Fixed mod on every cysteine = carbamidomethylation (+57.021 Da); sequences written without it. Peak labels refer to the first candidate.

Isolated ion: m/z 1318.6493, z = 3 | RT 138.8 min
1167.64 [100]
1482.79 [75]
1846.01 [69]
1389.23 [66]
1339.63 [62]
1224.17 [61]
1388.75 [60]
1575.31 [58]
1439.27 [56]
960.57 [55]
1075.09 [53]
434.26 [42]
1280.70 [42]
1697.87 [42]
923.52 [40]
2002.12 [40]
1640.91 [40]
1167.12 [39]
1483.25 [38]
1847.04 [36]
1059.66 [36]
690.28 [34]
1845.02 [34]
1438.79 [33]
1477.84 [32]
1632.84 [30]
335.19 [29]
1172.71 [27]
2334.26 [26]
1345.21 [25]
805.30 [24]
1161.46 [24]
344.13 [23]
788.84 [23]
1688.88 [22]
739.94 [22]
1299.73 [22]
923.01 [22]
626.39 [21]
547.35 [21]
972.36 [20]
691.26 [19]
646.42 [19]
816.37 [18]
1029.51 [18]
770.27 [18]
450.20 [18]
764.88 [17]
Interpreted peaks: y3 at 335.19, y4 at 434.26, y5 at 547.35, y6 at 646.42, y9 at 960.57, y10 at 1059.66, y11 at 1172.71, y14 at 1477.84, y15 at 1640.91, y17 at 1845.02, y17 2+ at 923.01, y22 at 2334.26, y22 2+ at 1167.64, y23 2+ at 1224.17, y24 2+ at 1280.70, y25 2+ at 1345.21, y26 2+ at 1388.75, y27 2+ at 1439.27, y28 2+ at 1482.79, y30 2+ at 1575.31, y31 2+ at 1632.84, b6 at 690.28, b7 at 805.30, b3-H2O at 344.13, b9-H2O at 972.36, b11-NH3 at 1161.46, y17 2+ iso1 at 923.52
Suggested sequence: MTEAQEDGQSTSELIGQ(deam)FGVGFYSAFLVADKVIVTSK
Est. probability: 25%

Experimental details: The material is from Cricetulus griseus. Enzyme: trypsin. Instrument used: Orbitrap Eclipse. Fragmentation used: HCD.